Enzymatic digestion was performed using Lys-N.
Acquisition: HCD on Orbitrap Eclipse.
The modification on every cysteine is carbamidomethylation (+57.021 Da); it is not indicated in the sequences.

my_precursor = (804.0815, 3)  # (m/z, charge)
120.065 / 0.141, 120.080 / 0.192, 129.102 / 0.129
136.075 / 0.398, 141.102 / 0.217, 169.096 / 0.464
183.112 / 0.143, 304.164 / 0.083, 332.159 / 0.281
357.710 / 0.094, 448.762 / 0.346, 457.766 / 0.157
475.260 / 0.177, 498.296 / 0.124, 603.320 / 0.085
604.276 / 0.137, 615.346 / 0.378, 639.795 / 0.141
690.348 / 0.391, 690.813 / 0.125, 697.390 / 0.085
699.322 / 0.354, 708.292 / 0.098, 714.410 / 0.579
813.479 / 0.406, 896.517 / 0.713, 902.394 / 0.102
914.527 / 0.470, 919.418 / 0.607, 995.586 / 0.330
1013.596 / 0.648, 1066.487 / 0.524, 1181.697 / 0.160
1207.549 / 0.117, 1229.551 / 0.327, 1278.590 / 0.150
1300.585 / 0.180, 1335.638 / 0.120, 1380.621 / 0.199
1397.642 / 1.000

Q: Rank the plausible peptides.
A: KTVTNAVVTVPAYFNDSQRQAT, probability 99%

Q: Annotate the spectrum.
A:
ion	m/z
y1	120.065
y4	475.260
y5	603.320
y6	690.348
y8	919.418
y9	1066.487
y10	1229.551
y11	1300.585
y12	1397.642
y12²⁺	699.322
b6	615.346
b7	714.410
b7²⁺	357.710
b8	813.479
b9	914.527
b9²⁺	457.766
b10	1013.596
y8-NH3	902.394
y12-NH3	1380.621
y12-NH3²⁺	690.813
b7-NH3	697.390
b9-H2O	896.517
b9-H2O²⁺	448.762
b10-H2O	995.586
b10-H2O²⁺	498.296
internal PA-CO	141.102
internal PA	169.096
internal PAY	332.159
internal PAYFND	708.292
F immonium	120.080
Y immonium	136.075

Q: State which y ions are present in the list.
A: y1, y4, y5, y6, y8, y9, y10, y11 and y12.

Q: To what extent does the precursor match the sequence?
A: The calculated m/z is 804.0836, so the error is -2.6 ppm.

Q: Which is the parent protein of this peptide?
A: Heat shock cognate 71 kDa protein (HSPA8, P11142), residues 137 to 158.